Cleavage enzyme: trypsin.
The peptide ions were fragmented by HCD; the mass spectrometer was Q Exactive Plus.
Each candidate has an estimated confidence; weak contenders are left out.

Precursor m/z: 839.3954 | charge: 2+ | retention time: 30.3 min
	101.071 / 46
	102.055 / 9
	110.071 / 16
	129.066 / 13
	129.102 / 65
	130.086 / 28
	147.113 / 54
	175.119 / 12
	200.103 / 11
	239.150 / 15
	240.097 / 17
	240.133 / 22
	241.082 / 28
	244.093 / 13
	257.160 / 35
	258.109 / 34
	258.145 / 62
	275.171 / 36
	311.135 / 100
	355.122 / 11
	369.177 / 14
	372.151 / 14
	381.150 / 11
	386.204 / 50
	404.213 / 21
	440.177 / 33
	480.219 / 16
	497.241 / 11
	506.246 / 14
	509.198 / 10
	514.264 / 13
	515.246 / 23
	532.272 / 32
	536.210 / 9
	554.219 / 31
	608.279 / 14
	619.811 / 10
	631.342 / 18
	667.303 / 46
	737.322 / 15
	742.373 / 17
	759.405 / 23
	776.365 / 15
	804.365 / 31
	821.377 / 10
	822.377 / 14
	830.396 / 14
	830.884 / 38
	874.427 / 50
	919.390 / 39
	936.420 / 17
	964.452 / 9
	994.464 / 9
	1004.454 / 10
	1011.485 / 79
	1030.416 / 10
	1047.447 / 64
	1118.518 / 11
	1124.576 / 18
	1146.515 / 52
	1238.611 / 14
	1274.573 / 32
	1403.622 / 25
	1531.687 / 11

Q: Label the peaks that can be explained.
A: 101.071 immonium Q | 102.055 immonium E | 110.071 immonium H | 129.102 y1-H2O | 130.086 y1-NH3 | 147.113 y1 | 200.103 int. AQ | 240.097 int. QE-H2O | 244.093 int. EN | 257.160 y2-H2O | 258.109 int. QE | 258.145 y2-NH3 | 275.171 y2 | 311.135 b3 | 372.151 int. QEN | 381.150 int. HDQ | 386.204 y3-H2O | 404.213 y3 | 440.177 b4 | 480.219 int. NLHD | 497.241 y8-H2O++ | 506.246 y8++ | 514.264 y4-H2O | 515.246 y4-NH3 | 532.272 y4 | 536.210 b5-H2O | 554.219 b5 | 619.811 y10++ | 631.342 y5 | 667.303 b6 | 742.373 y6-NH3 | 759.405 y6 | 776.365 a7 | 804.365 b7 | 830.396 prec-H2O++ | 830.884 prec-NH3++ | 874.427 y7 | 919.390 b8 | 994.464 y8-NH3 | 1011.485 y8 | 1030.416 b9-NH3 | 1047.447 b9 | 1118.518 a10 | 1124.576 y9 | 1146.515 b10 | 1238.611 y10 | 1274.573 b11 | 1403.622 b12 | 1531.687 b13

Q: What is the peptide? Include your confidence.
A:
- [-17.0265]-QAQENLHDQVQEQK [99%]

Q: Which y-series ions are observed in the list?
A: y1, y2, y3, y4, y5, y6, y7, y8, y9 and y10.

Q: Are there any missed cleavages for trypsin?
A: Zero.

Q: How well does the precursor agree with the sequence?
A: That is an error of +0.5 ppm, since the calculated m/z is 839.3950.

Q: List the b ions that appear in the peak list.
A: b3, b4, b5, b6, b7, b8, b9, b10, b11, b12 and b13.